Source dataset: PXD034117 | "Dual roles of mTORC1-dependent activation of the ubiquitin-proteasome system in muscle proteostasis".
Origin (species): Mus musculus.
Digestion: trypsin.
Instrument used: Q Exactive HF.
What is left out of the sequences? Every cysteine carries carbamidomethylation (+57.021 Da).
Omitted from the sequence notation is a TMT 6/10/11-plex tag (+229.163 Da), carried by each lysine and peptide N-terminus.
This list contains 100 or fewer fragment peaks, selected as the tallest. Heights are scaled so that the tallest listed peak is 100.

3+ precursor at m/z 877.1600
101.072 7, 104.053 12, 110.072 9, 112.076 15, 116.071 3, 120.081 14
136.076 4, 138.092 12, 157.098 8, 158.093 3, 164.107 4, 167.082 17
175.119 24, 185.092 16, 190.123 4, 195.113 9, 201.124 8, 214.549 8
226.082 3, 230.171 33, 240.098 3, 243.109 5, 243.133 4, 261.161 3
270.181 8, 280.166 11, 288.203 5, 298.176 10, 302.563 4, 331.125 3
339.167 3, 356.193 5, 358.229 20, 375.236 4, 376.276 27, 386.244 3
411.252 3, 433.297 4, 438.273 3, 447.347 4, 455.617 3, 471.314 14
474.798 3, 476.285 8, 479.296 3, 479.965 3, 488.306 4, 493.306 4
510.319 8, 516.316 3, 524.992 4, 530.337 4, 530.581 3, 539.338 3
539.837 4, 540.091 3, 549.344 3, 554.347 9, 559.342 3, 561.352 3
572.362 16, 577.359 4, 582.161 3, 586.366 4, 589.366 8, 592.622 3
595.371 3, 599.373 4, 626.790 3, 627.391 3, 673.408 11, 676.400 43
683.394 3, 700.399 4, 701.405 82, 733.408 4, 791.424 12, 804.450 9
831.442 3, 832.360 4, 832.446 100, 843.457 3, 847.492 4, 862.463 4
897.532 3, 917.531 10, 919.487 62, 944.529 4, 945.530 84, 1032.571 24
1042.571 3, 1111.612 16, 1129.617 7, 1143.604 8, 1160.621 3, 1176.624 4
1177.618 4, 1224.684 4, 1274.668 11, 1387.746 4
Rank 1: QLTEMLPSILNQLGADSLTSLR, 0.99
Modified residues: only the fixed ones | Formula: C111[13C]4H198N29[15N]O37S | Explained intensity: 73% | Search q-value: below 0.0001 | Protein match: Transcription factor BTF3 (Btf3, Q64152) | Location: 140-161 | Species: Mus musculus | Measured neutral mass: 2628.458 Da | Stretches of unproven order: P7-S8
Annotated peaks: 832.45 [b(5)], 945.53 [b(6)], 701.41 [b(4)], 919.49 [y(9)], 676.40 [y(6)], 230.17 [cleaved tag], 175.12 [y(1)], 1032.57 [y(10)], 358.23 [b(1)], 167.08 [internal-PS-H2O], 1111.61 [b(8)-H2O], 185.09 [internal-PS], 572.36 [b(3)], 471.31 [b(2)], 104.05 [imm. M], 791.42 [y(7)], 280.17 [internal-LPS-H2O], 673.41 [a(4)], 1274.67 [y(12)], 298.18 [internal-LPS], 917.53 [a(6)], 804.45 [a(5)], 554.35 [b(3)-H2O], 589.37 [y(5)], 201.12 [internal-SI], 476.29 [y(4)], 1143.60 [y(11)-NH3], 157.10 [internal-PS-CO], 101.07 [imm. Q], 1129.62 [b(8)], 288.20 [y(2)], 356.19 [internal-LNQ], 243.11 [internal-NQ], 1387.75 [y(13)], 862.46 [y(8)], 1224.68 [b(9)-H2O], 375.24 [y(3)], 683.39 [b(4)-H2O], 331.13 [internal-GADS], 158.09 [y(1)-NH3], 1160.62 [y(11)]